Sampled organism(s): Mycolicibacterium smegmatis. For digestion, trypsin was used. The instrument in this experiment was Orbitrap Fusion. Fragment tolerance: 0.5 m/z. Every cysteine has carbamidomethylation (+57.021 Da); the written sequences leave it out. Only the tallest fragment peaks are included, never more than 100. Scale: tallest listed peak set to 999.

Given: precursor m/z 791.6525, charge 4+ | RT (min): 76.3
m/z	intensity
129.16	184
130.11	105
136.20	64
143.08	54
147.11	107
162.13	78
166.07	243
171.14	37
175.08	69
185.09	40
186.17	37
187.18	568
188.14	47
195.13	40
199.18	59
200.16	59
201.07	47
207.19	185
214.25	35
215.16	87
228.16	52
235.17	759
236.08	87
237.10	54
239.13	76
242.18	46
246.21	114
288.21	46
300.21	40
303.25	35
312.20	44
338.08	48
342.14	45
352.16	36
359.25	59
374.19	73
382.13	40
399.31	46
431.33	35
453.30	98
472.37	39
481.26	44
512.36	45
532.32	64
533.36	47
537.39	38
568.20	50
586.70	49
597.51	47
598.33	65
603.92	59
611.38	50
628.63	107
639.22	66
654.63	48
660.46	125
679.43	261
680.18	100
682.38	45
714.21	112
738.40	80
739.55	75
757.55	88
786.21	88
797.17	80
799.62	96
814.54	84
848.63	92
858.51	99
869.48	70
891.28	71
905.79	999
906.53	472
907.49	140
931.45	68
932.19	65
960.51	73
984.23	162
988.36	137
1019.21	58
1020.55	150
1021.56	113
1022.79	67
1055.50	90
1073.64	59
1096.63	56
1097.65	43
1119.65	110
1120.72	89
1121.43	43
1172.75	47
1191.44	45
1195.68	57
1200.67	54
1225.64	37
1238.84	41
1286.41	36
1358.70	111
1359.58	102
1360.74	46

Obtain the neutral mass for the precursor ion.
A neutral mass of 3162.581 Da follows from (m/z − 1.00728) × 4.

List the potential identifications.
1. TLPHPFVDRDMVIVADTHVDPEFGTGAVK: 0.98

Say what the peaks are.
905.79,y25^3
187.18,a2
679.43,y7
129.16,y1-18
984.23,y27^3
1020.55,y10
246.21,y2
1021.56,y10 13C
1119.65,y11
147.11,y1
453.30,y9^2
1120.72,y11 13C
786.21,b21^3
215.16,b2
374.19,y4
532.32,y6
312.20,b3
300.21,y3-17
431.33,b4-18